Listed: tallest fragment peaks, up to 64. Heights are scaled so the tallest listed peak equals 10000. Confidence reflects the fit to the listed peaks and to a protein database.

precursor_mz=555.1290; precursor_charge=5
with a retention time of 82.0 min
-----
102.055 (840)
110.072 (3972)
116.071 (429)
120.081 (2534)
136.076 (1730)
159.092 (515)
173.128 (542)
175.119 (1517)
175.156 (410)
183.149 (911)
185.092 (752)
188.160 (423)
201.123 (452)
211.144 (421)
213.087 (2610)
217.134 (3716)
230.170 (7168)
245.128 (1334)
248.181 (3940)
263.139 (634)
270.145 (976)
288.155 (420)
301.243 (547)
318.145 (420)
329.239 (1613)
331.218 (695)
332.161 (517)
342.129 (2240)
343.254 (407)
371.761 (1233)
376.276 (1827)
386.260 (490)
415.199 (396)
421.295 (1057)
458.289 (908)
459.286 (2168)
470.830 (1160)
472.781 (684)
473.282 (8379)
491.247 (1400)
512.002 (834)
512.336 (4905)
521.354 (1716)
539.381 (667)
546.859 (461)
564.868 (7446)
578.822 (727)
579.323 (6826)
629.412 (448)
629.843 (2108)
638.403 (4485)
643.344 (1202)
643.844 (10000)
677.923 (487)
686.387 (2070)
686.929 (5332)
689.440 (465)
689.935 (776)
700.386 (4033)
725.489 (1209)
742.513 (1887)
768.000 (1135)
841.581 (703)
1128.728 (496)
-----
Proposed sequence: [TMT6plex]-TC[Carbamidomethyl]PK[TMT6plex]PDELPFSTVVPLK[TMT6plex]R
Confidence in the match: 0.99
Modifications: a TMT 6/10/11-plex tag on the N-terminus, carbamidomethylation on C2, a TMT 6/10/11-plex tag on K4 and a TMT 6/10/11-plex tag on K17
Precursor error: +2.2 ppm
Intensity explained: 70%
Taxon: Bos taurus
Order taken from the database: P3-K4, P5-D6, P15-K17
Fragment annotation: 175.119 y1 | 742.513 y4 | 371.761 y4^2+ | 841.581 y5 | 421.295 y5^2+ | 470.830 y6^2+ | 521.354 y7^2+ | 1128.728 y8 | 564.868 y8^2+ | 638.403 y9^2+ | 686.929 y10^2+ | 458.289 y10^3+ | 331.218 b1 | 491.247 b2 | 473.282 b4^2+ | 579.323 b6^2+ | 643.844 b7^2+ | 700.386 b8^2+ | 725.489 y4-NH3 | 677.923 y10-H2O^2+ | 173.128 internal TV-CO | 183.149 internal LP-CO | 185.092 internal PD-CO | 201.123 internal TV | 211.144 internal LP | 213.087 internal PD | 217.134 internal PF-CO | 245.128 internal PF | 270.145 internal STV-H2O | 288.155 internal STV | 332.161 internal PFS | 342.129 internal PDE | 102.055 immonium E | 120.081 immonium F | 230.170 intact tag

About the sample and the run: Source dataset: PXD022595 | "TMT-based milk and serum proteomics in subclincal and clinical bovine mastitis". The biological material was derived from Bos taurus. Recorded for this sample: material: serum. For digestion, trypsin was used. Instrument of acquisition: Q Exactive.